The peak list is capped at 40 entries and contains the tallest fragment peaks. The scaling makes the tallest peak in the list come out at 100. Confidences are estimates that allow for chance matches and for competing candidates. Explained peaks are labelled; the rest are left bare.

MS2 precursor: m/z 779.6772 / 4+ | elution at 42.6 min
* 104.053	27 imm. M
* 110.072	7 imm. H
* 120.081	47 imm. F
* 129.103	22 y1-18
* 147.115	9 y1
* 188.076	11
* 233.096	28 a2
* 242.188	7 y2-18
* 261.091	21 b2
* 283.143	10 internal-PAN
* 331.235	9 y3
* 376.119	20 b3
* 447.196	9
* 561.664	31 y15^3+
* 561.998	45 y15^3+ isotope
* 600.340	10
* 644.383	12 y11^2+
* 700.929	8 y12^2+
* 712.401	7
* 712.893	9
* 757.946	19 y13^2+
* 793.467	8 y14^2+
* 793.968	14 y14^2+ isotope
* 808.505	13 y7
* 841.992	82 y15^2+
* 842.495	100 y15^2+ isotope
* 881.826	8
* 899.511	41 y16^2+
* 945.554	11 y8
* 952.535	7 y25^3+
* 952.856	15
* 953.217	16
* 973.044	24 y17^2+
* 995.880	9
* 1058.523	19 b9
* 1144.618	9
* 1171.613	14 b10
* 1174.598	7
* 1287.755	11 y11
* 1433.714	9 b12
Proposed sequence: MEDVLKIDNLFDPANITLQHHVLQALK
Match probability: 99%
PTMs: none
Measured neutral mass: 3114.680 Da
Residues the ladder does not order: M1-E2, V4-N9, T17-Q19, H21-Q24, A25-L26

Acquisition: Conditions of this sample: material: cells; genotype: wild type; treatment: electron donor: methanol; dose: 20 mM; medium: sulfate basal medium with cobalt and vitamin B12; time: mid-exponential phase. The protein sample was treated with trypsin for digestion. Spectra from Orbitrap Exploris 480, fragmentation method HCD.